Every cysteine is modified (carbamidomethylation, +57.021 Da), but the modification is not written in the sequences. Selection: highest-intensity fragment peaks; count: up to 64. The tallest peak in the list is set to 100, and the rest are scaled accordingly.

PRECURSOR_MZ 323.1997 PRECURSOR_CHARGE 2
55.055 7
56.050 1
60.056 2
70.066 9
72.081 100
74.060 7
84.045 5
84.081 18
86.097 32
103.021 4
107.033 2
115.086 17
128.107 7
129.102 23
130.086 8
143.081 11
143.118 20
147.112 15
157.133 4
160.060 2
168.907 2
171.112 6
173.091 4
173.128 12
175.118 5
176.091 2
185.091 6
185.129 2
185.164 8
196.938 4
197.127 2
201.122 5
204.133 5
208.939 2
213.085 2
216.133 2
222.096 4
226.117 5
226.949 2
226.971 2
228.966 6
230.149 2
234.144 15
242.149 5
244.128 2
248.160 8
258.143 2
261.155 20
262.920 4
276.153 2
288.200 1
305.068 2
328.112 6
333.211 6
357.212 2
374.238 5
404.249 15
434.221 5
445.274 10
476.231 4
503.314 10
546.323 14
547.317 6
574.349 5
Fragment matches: imm. V (72.081), y1-H2O+ (129.102), imm. K-NH3 (84.081), a2+ (115.086), y2+ (234.144), y1+ (147.112), y4+ (404.249), b2+ (143.081), y5+ (503.314), y1-NH3+ (130.086), y3+ (333.211), y6+ (574.349), b3+ (242.149), internal VAVS (357.212), internal AVS (258.143), y2-H2O+ (216.133)
Suggested sequence: AAVAVSK
Conf.: 0.95
Chemical formula: C28H52N8O9
Theoretical neutral mass: 644.3857 Da
Mass error: -1.4 ppm
Bonds covered: 6 of 6
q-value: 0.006

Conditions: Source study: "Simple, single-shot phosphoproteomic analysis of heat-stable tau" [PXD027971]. Organisms in this study: Macaca mulatta and Rattus norvegicus. Recorded for this sample: material: dorsolateral prefrontal cortex; time: 7 years of age; age group: young; extract: heat-stable fraction, total lysate (unenriched). Protease for the digest: trypsin. These spectra were measured on Q Exactive.